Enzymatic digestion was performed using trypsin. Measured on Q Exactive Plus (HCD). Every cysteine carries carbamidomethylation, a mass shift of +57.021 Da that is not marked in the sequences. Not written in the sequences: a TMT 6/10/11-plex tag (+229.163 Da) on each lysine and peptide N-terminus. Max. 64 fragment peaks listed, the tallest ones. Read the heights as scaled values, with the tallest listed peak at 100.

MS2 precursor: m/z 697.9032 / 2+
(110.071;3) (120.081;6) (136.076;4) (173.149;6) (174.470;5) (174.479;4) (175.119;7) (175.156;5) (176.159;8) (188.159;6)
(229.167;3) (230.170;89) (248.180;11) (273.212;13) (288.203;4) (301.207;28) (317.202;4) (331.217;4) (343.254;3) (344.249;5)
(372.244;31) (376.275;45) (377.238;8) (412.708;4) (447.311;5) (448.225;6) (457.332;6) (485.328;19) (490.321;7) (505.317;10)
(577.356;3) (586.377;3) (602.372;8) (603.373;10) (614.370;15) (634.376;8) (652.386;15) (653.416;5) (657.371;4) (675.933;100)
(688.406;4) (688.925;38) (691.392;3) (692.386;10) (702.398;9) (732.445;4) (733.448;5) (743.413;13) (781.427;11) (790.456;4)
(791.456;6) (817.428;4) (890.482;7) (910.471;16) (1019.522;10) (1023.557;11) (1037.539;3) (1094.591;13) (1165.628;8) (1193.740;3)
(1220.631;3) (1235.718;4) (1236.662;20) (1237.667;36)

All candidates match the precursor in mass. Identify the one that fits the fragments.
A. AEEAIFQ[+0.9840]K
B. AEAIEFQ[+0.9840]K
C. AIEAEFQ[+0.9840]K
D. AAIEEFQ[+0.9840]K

The answer is AAIEEFQ[+0.9840]K, option D.

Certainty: firm, 99%
Assigned peaks:
ion	m/z
y1	376.275
y2	505.317
y3	652.386
y4	781.427
y5	910.471
y6	1023.557
y7	1094.591
b1	301.207
b2	372.244
b3	485.328
b4	614.370
b5	743.413
b6	890.482
b7	1019.522
y3-H2O	634.376
a1	273.212
a2	344.249
a3	457.332
a4	586.377
F immonium	120.081
tag ion	230.170